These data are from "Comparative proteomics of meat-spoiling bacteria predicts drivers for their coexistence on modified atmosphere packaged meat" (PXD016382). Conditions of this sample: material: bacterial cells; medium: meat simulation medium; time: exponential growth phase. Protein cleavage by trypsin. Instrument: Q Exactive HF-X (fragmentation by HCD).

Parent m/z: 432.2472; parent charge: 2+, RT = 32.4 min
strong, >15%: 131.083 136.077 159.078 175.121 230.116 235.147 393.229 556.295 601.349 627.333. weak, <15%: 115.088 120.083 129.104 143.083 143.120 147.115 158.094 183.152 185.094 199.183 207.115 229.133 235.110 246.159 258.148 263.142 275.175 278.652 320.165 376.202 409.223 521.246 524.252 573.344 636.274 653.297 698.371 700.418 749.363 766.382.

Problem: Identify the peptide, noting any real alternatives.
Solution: YVGIANAR
Confidence: 98%

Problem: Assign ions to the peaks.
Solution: 175.121 y(1)+, 246.159 y(2)+, 601.349 y(6)+, 700.418 y(7)+, 263.142 b(2)+, 320.165 b(3)+, 158.094 y(1)-NH3+, 229.133 y(2)-NH3+, 235.147 a(2)+, 136.077 Imm-Y

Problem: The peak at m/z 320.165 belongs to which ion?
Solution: m/z: 320.165 | Ion: b(3)+ | Description: the first 3 residues (YVG), charge 1+

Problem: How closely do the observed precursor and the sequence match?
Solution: Since the calculated m/z is 432.2403, the error works out to +15.9 ppm.

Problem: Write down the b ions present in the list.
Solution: b2 and b3.